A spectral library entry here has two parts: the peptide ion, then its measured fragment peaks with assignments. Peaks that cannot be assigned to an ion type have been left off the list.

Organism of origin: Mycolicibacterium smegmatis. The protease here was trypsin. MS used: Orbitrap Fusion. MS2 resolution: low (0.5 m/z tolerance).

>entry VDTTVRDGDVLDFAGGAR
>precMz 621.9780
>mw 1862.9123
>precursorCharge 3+
m/z (Th)	Intensity %	ion
120.18	21	imm. F
175.13	75	y1
187.10	31	a2
215.10	63	b2
229.17	19	y2-NH3
246.19	36	y2
360.19	67	y4
431.37	69	y5
432.30	27	y5 M+1
516.28	27	b5
578.38	84	y6
579.44	35	y6 M+1
693.35	57	y7
806.49	32	y8
825.60	78	y16^2
883.26	64	y17^2
959.48	100	b9
960.37	36	b9 M+1
1058.54	42	b10
1059.54	28	b10 M+1
Assignment confidence: firm, 99%

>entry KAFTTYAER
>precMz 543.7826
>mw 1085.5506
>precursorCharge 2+
m/z (Th)	Intensity %	ion
157.08	5	y1-H2O
175.11	29	y1
182.18	11	b2-H2O
183.14	13	b2-NH3
200.13	14	b2
287.12	5	y2-NH3
304.11	6	y2
329.26	15	b3-H2O
347.26	7	b3
358.24	7	y3-NH3
375.27	9	y3
430.35	7	b4-H2O
538.24	17	y4
639.34	28	y5
640.33	8	y5 M+1
740.41	58	y6
741.46	11	y6 M+1
869.46	8	y7-H2O
887.44	100	y7
888.46	32	y7 M+1
940.50	5	y8-H2O
958.51	91	y8
959.50	31	y8 M+1
Assignment confidence: firm, 99%

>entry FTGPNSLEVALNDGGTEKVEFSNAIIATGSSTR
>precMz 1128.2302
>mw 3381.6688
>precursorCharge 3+
m/z (Th)	Intensity %	ion
175.08	19	y1
221.14	24	a2
231.09	13	b2-H2O
288.10	15	b3-H2O
507.25	40	y5
517.22	18	b5
587.24	16	b6-NH3
608.33	36	y6
609.24	18	y6 M+1
679.31	99	y7
680.29	35	y7 M+1
699.34	17	b7-H2O
792.45	85	y8
793.38	26	y8 M+1
841.37	27	y16^2
905.55	47	y9
906.49	30	y9 M+1
976.43	43	y10
977.63	14	y10 M+1
1013.30	62	y20^2
1070.73	25	y21^2
1090.64	19	y11
1177.63	27	y12
1184.28	52	y23^2
1219.94	100	y24^2
1324.86	47	y13 or y26-H2O^2
1334.00	76	y26^2
Assignment confidence: firm, 99%

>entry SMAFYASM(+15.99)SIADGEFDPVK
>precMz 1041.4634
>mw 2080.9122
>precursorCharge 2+
m/z (Th)	Intensity %	ion
129.20	29	y1-H2O
136.12	52	imm. Y
147.13	27	y1
191.17	23	a2
219.12	70	b2
246.19	28	y2
272.21	24	b3-H2O
290.18	100	b3
343.25	78	y3
437.16	49	b4
791.38	41	y7
906.60	31	y8
977.52	33	y9
1032.78	23	parent-H2O^2
1177.59	23	y11
Assignment confidence: firm, 99%

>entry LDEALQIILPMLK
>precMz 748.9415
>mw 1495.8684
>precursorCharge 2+
m/z (Th)	Intensity %	ion
147.13	12	y1
201.07	53	a2
229.15	28	b2
330.17	28	a3
429.22	26	b4
488.30	100	y4
489.30	20	y4 M+1
601.34	32	y5
827.61	39	y7
938.63	20	y8-NH3
955.54	32	y8
956.64	17	y8 M+1
1139.73	10	y10
Assignment confidence: firm, 99%